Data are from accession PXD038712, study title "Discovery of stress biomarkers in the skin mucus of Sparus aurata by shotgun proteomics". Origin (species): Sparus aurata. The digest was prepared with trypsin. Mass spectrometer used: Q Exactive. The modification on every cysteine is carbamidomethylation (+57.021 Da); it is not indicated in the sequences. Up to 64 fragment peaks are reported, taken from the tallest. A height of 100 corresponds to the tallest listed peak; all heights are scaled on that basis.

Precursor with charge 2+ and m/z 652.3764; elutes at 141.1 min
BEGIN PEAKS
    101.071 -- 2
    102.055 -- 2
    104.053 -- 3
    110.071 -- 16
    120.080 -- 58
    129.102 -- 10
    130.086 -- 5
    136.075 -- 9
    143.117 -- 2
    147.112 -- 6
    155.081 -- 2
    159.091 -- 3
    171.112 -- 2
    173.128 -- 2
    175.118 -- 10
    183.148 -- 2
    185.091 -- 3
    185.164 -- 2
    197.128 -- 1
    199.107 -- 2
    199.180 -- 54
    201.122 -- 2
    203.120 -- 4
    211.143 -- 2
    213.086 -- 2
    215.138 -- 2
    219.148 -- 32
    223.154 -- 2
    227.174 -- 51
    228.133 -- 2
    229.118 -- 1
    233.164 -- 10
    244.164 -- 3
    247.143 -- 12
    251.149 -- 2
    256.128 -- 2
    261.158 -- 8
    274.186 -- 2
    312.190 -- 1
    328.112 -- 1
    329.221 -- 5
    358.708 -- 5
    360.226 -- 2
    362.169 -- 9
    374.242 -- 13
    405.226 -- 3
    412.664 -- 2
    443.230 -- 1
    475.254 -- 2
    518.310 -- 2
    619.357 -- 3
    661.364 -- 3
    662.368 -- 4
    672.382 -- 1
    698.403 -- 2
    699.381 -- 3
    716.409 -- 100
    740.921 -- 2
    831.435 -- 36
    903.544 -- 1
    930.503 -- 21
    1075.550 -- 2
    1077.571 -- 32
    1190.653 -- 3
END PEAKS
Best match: ILFVDPTLMVR [confident, 99%]
Modified residues: none; Chemical formula: C61H102N14O15S; Calculated monoisotopic mass: 1302.7370 Da; Mass error: +1.0 ppm; Intensity explained: 83%; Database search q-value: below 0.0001; Protein match: Anterior gradient 1 (agr1, A0A671VTW1); Protein's organism: Sparus aurata
Identified fragments:
716.409,y6
120.080,immonium F
199.180,a2
227.174,b2
831.435,y7
1077.571,y9
219.148,internal FV-CO
930.503,y8
374.242,b3
247.143,internal FV
233.164,internal LF-CO
175.118,y1
362.169,internal FVD
261.158,internal LF
358.708,y6++
405.226,y3
1190.653,y10
104.053,immonium M
619.357,y5
185.091,internal DP-CO
699.381,y6-NH3
518.310,y4
475.254,internal LFVD
698.403,y6-H2O
171.112,internal PT-CO
215.138,internal TL
274.186,y2
360.226,internal LFV
199.107,internal PT
213.086,internal DP
312.190,internal PTL
443.230,internal PTLM
197.128,internal TL-H2O